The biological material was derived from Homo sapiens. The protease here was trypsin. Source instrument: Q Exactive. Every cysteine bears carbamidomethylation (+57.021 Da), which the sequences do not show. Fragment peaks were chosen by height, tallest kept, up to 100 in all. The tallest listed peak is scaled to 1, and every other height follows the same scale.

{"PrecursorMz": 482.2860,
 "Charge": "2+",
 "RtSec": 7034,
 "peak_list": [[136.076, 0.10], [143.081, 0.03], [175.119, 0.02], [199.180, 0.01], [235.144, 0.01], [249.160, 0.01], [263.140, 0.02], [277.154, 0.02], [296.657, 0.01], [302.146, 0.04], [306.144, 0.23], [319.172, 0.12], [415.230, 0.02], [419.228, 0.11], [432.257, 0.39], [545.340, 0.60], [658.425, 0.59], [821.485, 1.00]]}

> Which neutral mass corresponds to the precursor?
A neutral mass of 962.557 Da follows from (m/z − 1.00728) × 2.

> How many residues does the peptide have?
8 residues in total.

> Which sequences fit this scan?
1. (carb)-VYLLIGSR, probability 0.85
2. anything else, probability 0.15

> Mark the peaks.
821.485: y7
545.340: y5
658.425: y6
432.257: y4
306.144: b2
319.172: y3
419.228: b3
136.076: imm Y
302.146: y3-NH3
143.081: b1
175.119: y1
277.154: internal-YL
415.230: y4-NH3
249.160: internal-YL-CO

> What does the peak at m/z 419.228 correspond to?
The ion b3 gives the peak at m/z 419.228; it corresponds to the first 3 residues (VYL), charge 1+.

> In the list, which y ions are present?
y1, y3, y4, y5, y6 and y7.

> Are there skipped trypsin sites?
None were missed.